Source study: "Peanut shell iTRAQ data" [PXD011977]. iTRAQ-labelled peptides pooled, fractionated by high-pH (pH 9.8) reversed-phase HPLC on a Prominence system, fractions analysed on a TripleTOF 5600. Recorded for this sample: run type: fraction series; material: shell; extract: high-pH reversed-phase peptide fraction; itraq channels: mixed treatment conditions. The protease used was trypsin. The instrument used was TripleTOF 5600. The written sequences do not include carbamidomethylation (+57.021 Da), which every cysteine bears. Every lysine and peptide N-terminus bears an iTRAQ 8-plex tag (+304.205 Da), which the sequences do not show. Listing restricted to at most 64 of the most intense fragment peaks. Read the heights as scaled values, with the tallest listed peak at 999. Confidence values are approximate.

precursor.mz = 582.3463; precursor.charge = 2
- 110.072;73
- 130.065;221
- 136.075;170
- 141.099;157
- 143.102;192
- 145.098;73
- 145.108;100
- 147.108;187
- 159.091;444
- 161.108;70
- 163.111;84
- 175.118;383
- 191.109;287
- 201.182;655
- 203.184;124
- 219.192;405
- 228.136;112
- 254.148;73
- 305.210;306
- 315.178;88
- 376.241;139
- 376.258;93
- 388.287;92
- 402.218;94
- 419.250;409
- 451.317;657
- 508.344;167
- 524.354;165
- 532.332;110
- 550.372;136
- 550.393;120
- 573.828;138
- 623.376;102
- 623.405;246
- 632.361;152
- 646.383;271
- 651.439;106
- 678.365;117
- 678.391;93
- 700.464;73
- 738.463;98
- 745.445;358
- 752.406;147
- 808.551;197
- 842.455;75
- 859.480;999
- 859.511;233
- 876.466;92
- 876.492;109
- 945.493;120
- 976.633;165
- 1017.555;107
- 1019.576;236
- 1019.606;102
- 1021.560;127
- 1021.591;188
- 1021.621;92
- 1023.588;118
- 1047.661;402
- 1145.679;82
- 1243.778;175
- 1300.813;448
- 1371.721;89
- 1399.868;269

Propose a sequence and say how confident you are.
#1 NLNVMLR [98%]

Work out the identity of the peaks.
[(859.480, "b5-NH3+"), (419.250, "b1+"), (175.118, "y1+"), (745.445, "b4+"), (305.210, "tag ion"), (646.383, "b3+"), (632.361, "y5+"), (573.828, "parent-NH3++"), (532.332, "b2+"), (876.492, "b5+"), (402.218, "y3-NH3+")]

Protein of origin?
60S ribosomal protein L4/L1 (A0A075BIU4), residues 327 to 333 (not unique: other genes encoding it, 5).

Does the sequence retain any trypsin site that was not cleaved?
No missed sites.

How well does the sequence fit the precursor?
Error in ppm: -1.6 (calculated m/z 582.3472).

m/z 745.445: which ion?
m/z 745.445: b4+, the first 4 residues (NLNV), charge 1+.